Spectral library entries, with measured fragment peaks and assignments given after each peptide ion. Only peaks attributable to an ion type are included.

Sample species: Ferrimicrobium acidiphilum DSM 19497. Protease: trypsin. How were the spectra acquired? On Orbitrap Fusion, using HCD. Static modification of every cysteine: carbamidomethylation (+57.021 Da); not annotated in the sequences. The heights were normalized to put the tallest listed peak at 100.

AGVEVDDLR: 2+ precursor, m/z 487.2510
129.066	7	b2
129.102	11	int(GV-CO)
157.097	5	int(GV)
175.119	7	y1
200.140	4	a3
201.124	10	int(VE-CO)
228.135	14	b3
229.118	11	int(VE)
286.142	2	int(GVE)
288.204	53	y2
329.184	2	a4
357.178	6	b4
403.230	14	y3
518.259	30	y4
617.328	62	y5
728.360	17	y6-H2O
746.371	100	y6
845.441	7	y7
902.459	12	y8
Confidence: 0.99

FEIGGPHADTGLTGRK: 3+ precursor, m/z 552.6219
249.123	26	a2
277.118	26	b2
460.585	5	y14^3
461.284	3	y4
576.809	3	y11^2
605.321	10	y12^2
624.829	2	y13-H2O^2
625.317	2	y13-NH3^2
633.832	50	y13^2
681.375	4	y14-H2O^2
690.374	100	y14^2
732.430	5	y7
745.889	6	y15-H2O^2
746.398	6	y15-H2O^2 M+1
754.896	21	y15^2
847.469	3	y8
918.495	4	y9
Confidence: 0.99